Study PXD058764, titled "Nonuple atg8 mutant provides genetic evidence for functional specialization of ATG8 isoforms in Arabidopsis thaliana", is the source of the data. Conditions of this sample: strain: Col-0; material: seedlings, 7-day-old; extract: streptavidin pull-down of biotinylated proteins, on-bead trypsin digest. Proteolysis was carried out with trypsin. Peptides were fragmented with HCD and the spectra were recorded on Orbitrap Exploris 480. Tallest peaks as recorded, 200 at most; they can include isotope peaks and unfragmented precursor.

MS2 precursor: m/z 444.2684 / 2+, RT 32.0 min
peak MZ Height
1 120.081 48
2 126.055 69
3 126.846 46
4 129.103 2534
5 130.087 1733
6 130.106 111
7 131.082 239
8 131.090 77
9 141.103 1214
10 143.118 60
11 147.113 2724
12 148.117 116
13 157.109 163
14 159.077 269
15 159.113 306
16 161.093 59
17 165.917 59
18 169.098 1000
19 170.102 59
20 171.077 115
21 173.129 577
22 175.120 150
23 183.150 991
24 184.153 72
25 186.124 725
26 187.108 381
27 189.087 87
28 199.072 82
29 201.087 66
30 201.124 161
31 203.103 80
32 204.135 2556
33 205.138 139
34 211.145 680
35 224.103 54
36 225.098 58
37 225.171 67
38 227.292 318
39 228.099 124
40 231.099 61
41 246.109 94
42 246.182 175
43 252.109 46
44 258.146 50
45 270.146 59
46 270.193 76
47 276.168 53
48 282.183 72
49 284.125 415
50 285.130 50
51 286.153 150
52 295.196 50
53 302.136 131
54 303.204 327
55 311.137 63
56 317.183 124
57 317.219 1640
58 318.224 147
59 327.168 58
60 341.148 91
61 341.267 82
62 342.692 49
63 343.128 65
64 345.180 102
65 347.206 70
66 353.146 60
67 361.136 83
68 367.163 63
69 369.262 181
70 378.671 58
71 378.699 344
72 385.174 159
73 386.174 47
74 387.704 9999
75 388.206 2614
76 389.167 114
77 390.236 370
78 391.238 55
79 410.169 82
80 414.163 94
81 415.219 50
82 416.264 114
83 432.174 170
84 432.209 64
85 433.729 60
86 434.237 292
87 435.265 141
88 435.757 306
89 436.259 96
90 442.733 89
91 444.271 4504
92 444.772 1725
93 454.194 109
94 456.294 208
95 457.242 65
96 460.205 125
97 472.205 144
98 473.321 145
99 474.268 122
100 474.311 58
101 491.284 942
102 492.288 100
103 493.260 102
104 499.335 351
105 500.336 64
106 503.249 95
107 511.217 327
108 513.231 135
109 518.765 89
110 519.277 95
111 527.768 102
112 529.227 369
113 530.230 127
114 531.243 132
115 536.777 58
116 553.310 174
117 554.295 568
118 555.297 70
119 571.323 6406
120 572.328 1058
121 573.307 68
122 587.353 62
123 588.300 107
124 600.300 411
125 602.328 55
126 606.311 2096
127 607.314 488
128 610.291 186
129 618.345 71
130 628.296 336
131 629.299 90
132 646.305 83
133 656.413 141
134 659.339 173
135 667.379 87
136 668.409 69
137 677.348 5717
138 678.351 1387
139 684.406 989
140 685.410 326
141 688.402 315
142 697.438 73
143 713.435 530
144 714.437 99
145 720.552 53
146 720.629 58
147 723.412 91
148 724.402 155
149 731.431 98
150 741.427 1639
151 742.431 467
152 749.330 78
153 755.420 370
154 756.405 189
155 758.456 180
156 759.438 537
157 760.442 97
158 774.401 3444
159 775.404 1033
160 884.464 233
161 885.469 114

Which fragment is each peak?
{"129.103": "y1-H2O", "130.087": "y1-NH3", "130.106": "y1-H2O+i", "131.090": "y1-NH3+i", "147.113": "y1", "148.117": "y1+i", "186.124": "y2-H2O", "187.108": "y2-NH3", "204.135": "y2", "205.138": "y2+i", "270.193": "b2", "284.125": "internal-VSD-H2O", "285.130": "internal-VSD-H2O+i", "302.136": "internal-VSD", "317.219": "y3", "318.224": "y3+i", "341.267": "a3", "369.262": "b3", "415.219": "y4-NH3", "435.265": "precursor-H2O²⁺", "435.757": "precursor-NH3²⁺", "436.259": "precursor-NH3²⁺+i", "444.271": "precursor²⁺", "444.772": "precursor²⁺+i", "456.294": "b4", "519.277": "y5", "553.310": "b5-H2O", "554.295": "b5-NH3", "555.297": "b5-NH3+i", "571.323": "b5", "572.328": "b5+i", "618.345": "y6", "656.413": "a6", "667.379": "b6-NH3", "684.406": "b6", "685.410": "b6+i", "713.435": "a7", "714.437": "a7+i", "723.412": "b7-H2O", "724.402": "b7-NH3", "731.431": "y7", "741.427": "b7", "742.431": "b7+i"}

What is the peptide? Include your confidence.
* RLVSDLGK | confident

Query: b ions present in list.
b2, b3, b4, b5, b6 and b7.

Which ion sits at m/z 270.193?
For m/z 270.193, the assignment is b2: the first 2 residues (RL), charge 1+.

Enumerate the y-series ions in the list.
y1, y2, y3, y5, y6 and y7.